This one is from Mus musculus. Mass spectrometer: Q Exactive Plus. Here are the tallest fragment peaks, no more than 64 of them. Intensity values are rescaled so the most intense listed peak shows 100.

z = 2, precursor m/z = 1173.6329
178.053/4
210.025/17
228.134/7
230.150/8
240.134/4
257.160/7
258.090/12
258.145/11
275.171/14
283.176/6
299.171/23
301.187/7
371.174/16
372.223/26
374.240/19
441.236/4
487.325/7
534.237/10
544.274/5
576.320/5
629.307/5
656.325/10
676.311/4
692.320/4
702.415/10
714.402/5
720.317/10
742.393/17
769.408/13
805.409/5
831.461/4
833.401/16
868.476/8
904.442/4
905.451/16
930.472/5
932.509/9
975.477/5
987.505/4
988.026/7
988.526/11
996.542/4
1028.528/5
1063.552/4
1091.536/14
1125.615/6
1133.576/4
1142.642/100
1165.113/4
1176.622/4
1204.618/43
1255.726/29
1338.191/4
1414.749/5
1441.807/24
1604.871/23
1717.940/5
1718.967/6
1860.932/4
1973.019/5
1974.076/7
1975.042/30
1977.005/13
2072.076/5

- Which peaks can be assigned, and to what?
  275.171 y2, 374.240 y3, 487.325 y4, 702.415 y6, 831.461 y7, 932.509 y8, 1142.642 y10, 1255.726 y11, 1441.807 y12, 1604.871 y13, 1717.940 y14, 1975.042 y16, 988.026 y16^2, 230.150 b2, 301.187 b3, 372.223 b4, 629.307 b6, 742.393 b7, 905.451 b8, 1091.536 b9, 1204.618 b10, 1414.749 b12, 930.472 b16^2, 1973.019 b17, 2072.076 b18, 257.160 y2-H2O, 258.145 y2-NH3, 1125.615 y10-NH3, 283.176 b3-H2O, 714.402 a7, 1063.552 a9, 1176.622 a10, 1165.113 precursor-NH3^2, 228.134 VQ internal, 240.134 AAP internal, 258.090 PC(+57.02) internal, 371.174 PC(+57.02)I internal, 441.236 PLTE internal, 534.237 PC(+57.02)IY internal, 576.320 IYWL internal, 656.325 PLTESQ internal, 720.317 PC(+57.02)IYW internal, 833.401 PC(+57.02)IYWL internal, 988.526 y16^2 M+1, 1718.967 y14 M+1

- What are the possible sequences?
  TKAAPC(+57.02)IYWLPLTESQIVQK (confidence 0.99)

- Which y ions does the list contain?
  y2, y3, y4, y6, y7, y8, y10, y11, y12, y13, y14 and y16.

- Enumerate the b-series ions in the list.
  b2, b3, b4, b6, b7, b8, b9, b10, b12, b16, b17 and b18.

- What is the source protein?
  Apoptotic chromatin condensation inducer in the nucleus (Acin1, Q9JIX8), residues 1217 to 1236.

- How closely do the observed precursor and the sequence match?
  The calculated m/z comes out at 1173.6299, for an error of +2.5 ppm.